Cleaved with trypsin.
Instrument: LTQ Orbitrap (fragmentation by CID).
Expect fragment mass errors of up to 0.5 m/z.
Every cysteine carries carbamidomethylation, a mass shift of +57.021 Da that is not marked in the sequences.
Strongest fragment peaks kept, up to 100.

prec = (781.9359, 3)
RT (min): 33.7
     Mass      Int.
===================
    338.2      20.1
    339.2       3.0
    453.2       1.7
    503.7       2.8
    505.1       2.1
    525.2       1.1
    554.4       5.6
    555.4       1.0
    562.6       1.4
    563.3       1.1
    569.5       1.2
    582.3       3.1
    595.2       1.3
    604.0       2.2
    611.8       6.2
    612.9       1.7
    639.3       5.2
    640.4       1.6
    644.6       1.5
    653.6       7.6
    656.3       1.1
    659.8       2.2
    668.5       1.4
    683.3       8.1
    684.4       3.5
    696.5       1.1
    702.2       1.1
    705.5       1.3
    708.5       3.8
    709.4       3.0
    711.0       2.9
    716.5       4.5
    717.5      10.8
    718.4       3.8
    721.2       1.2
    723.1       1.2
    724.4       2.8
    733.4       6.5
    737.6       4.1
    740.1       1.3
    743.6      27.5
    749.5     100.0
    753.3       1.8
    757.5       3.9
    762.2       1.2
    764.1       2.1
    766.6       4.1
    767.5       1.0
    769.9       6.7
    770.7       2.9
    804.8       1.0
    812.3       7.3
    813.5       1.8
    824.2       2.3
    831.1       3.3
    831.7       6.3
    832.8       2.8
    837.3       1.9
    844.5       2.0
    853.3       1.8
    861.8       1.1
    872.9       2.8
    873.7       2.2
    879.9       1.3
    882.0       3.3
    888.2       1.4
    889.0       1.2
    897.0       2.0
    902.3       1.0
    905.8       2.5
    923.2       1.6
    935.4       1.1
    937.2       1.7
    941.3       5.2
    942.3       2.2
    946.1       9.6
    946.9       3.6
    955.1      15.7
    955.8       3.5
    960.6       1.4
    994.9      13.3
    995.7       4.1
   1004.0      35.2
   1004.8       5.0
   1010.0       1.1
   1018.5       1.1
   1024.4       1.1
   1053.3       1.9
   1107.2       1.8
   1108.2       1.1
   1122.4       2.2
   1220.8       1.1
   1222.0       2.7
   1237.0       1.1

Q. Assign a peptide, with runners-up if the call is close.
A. [Gln->pyro-Glu]-QKFHDS[Phospho]EGDDT[Phospho]EETEDYR
P(correct): 99%

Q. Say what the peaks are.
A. 338.2 = y2; 582.3 = y4; 683.3 = y5; 812.3 = y6; 1122.4 = y8; 769.9 = y12++; 639.3 = b5; 611.8 = b10++; 882.0 = b14++; 946.1 = b15++; 1004.0 = b16++; 717.5 = b12-H3PO4++; 955.1 = b16-H3PO4++; 994.9 = b16-H2O++; 749.5 = precursor-H3PO4+++; 640.4 = b5 M+1; 684.4 = y5 M+1; 813.5 = y6 M+1

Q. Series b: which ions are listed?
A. b5, b10, b14, b15 and b16.

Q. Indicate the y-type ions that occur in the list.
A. y2, y4, y5, y6, y8 and y12.